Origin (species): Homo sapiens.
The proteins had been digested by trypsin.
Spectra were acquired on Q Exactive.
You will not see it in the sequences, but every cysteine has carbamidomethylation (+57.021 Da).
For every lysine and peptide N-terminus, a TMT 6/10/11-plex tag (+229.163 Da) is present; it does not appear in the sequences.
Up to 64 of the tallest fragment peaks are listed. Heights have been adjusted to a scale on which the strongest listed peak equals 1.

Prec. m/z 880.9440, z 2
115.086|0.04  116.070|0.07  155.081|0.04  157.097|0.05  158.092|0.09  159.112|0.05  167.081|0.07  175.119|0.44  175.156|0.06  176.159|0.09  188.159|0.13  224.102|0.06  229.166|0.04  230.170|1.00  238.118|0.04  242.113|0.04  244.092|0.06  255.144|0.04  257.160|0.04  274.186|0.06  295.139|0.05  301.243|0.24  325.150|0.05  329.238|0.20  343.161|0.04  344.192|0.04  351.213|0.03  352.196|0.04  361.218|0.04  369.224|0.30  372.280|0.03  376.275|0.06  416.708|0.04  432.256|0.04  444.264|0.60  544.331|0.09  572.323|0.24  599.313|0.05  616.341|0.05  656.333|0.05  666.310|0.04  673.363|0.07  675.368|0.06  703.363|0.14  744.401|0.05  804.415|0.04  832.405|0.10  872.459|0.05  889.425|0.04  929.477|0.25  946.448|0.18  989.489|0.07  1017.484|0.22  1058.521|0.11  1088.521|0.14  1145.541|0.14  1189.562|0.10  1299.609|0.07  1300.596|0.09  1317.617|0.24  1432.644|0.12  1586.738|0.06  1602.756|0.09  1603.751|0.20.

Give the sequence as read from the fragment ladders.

Neutral mass 1759.873 Da (precursor m/z 880.9440, 2+).

y series, C-terminal residue first, counted from water plus a proton (19.018):
y1 175.119: +156.101 = R
y2 274.186: +99.067 = V
y3 361.218: +87.032 = S
y4 432.256: +71.038 = A
y6 616.341: +184.085 = a gap, perhaps P + S
y7 673.363: +57.022 = G
y8 744.401: +71.038 = A
y? 872.459: +128.058 = a gap, perhaps Q, or A + G
y? 929.477: +57.018 = G
y? 1058.521: +129.044 = E
y? 1189.562: +131.041 = M
y? 1317.617: +128.055 = Q
y? 1432.644: +115.027 = D
The gap from the last y ion to the whole peptide (MH+) is 328.24, which corresponds to V with the terminal +229.16

b ladder (N-terminus first), start = proton (1.007):
b1 329.238: +328.231 = V with the terminal +229.16
b2 444.264: +115.026 = D
b3 572.323: +128.059 = Q
b4 703.363: +131.040 = M
b5 832.405: +129.042 = E
b6 889.425: +57.020 = G
b7 946.448: +57.023 = G
b8 1017.484: +71.036 = A
b9 1088.521: +71.037 = A
b10 1145.541: +57.020 = G

Reading, N- to C-terminus: VDQMEGGAAG(184.085 Da)ASVR (unresolved stretches are given as masses).

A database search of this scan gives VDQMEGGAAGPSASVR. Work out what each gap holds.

- PS: calculated 184.085, observed 184.085
The peptide's calculated mass is 1759.873 Da.

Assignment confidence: near certain, 99%
Fragment ions: 175.119 y1 +R | 274.186 y2 +V | 361.218 y3 +S | 432.256 y4 +A | 616.341 y6 +PS | 673.363 y7 +G | 744.401 y8 +A | 872.459 y10 +GA | 929.477 y11 +G | 1058.521 y12 +E | 1189.562 y13 +M | 1317.617 y14 +Q | 1432.644 y15 +D | 329.238 b1 +V | 444.264 b2 +D | 572.323 b3 +Q | 703.363 b4 +M | 832.405 b5 +E | 889.425 b6 +G | 946.448 b7 +G | 1017.484 b8 +A | 1088.521 b9 +A | 1145.541 b10 +G | 158.092 y1-NH3 | 257.160 y2-NH3 | 344.192 y3-NH3 | 599.313 y6-NH3 | 656.333 y7-NH3 | 1299.609 y14-H2O | 1300.596 y14-NH3 | 301.243 a1 | 544.331 a3 | 675.368 a4 | 804.415 a5 | 989.489 a8 | 155.081 int. GP | 224.102 int. GPS-H2O | 242.113 int. GPS | 244.092 int. DQ | 343.161 int. PSAS | 230.170 intact tag